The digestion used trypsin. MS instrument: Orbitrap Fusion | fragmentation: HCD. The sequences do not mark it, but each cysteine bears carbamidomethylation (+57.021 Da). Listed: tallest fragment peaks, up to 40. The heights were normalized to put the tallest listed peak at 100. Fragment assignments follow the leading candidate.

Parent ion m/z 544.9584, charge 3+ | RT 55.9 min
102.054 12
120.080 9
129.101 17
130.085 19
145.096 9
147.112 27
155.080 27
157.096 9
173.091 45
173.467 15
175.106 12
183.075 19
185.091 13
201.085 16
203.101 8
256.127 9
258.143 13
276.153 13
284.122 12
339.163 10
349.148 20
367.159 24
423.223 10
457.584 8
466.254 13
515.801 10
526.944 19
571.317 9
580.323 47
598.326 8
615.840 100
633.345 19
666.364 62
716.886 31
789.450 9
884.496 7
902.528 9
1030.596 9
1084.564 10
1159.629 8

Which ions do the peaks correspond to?
102.05	a1
120.08	imm. F
129.10	y1-H2O
130.09	y1-NH3
147.11	y1
173.09	a2
175.11	internal TT-CO
183.08	b2-H2O
185.09	internal TT-H2O
201.09	b2
203.10	internal TT
258.14	y2-H2O
276.15	y2
284.12	b3-H2O
423.22	y3
515.80	y8++
571.32	y9-H2O++
580.32	y9++
615.84	y10++
666.36	y11++
716.89	y12++
789.45	y6
1030.60	y8
1159.63	y9

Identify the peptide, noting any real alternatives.
EATTAEQLRPLFEK
Match probability: 99%

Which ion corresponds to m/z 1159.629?
The ion y9 accounts for m/z 1159.629: the last 9 residues (EQLRPLFEK), charge 1+.

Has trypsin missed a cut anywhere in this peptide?
Count: 0.